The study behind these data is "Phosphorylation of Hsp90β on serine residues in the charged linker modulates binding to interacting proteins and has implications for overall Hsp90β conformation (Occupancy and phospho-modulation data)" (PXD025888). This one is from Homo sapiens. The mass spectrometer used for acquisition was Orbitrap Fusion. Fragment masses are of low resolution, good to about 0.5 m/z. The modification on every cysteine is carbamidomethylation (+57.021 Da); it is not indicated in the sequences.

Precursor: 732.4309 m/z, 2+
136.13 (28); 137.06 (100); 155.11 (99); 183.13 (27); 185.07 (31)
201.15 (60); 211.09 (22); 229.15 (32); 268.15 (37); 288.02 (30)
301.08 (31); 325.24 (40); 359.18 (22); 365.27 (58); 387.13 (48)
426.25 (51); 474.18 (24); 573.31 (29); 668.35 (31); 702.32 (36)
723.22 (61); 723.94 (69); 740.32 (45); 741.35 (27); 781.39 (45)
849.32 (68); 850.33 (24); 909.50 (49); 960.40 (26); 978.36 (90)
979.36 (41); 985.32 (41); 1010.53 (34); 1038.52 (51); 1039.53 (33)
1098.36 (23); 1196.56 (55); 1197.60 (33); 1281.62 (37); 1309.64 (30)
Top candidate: R(+10)LTVTSLQETGLK(+8)
Posterior probability: 99%
PTMs: a heavy SILAC label on R1 and a heavy SILAC label on K13
Chemical formula: C50[13C]12H112N12[15N]6O21
Theoretical neutral mass: 1462.8474 Da
Mass error: -0.1 ppm
Cleavages seen: 7 of 12
Observed mass: 1462.847 Da
Order not fixed by the main ion series: R1-S6
Fragment assignments:
136.13 (28) ?; 137.06 (100) y1-H2O; 155.11 (99) y1; 183.13 (27) ?; 185.07 (31) ?
201.15 (60) ?; 211.09 (22) ?; 229.15 (32) ?; 268.15 (37) y2; 288.02 (30) ?
301.08 (31) ?; 325.24 (40) y3; 359.18 (22) ?; 365.27 (58) ?; 387.13 (48) ?
426.25 (51) y4; 474.18 (24) ?; 573.31 (29) ?; 668.35 (31) b6; 702.32 (36) ?
723.22 (61) parent-H2O++; 723.94 (69) ?; 740.32 (45) ?; 741.35 (27) ?; 781.39 (45) b7
849.32 (68) ?; 850.33 (24) ?; 909.50 (49) b8; 960.40 (26) ?; 978.36 (90) ?
979.36 (41) ?; 985.32 (41) ?; 1010.53 (34) ?; 1038.52 (51) b9; 1039.53 (33) b9 M+1
1098.36 (23) ?; 1196.56 (55) b11; 1197.60 (33) b11 M+1; 1281.62 (37) ?; 1309.64 (30) b12